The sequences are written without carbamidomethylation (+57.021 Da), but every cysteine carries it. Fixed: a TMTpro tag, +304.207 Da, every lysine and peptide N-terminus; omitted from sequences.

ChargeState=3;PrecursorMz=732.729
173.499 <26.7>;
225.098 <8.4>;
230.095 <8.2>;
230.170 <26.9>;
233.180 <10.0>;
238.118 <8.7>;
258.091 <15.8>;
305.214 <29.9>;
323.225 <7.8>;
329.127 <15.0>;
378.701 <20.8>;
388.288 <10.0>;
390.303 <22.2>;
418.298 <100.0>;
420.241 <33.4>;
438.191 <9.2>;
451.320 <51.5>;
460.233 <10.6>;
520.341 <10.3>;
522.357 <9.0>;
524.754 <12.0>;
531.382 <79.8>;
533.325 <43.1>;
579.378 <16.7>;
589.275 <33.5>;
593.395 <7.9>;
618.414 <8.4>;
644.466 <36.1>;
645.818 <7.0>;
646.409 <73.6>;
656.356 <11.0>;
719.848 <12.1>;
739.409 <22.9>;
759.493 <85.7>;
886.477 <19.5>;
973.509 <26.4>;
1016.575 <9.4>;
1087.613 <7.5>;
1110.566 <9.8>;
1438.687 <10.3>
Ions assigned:
y(1)	451.320
y(2)	522.357
y(3)	593.395
b(4)²⁺	378.701
b(5)²⁺	460.233
b(6)²⁺	524.754
b(7)²⁺	589.275
b(8)²⁺	645.818
whole tag	305.214
Top hit: GHEQYEELLAEAAK - 0.99
Modified residues: only the fixed ones; Monoisotopic mass: 2195.1719 Da; Bonds covered: 8 of 13; Protein match: Nuclear receptor binding SET domain protein 3 (Nsd3, A0A0G2K001); Residues whose order the peaks leave open: G1-Q4, L9-E11

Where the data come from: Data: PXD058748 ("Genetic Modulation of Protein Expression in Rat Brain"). The sample material stems from Rattus norvegicus. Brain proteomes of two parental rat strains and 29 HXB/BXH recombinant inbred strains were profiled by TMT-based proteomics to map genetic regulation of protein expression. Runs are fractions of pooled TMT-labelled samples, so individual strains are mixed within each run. Recorded for this sample: material: whole brain. Digestion enzyme: trypsin. Setup: Orbitrap Fusion, HCD.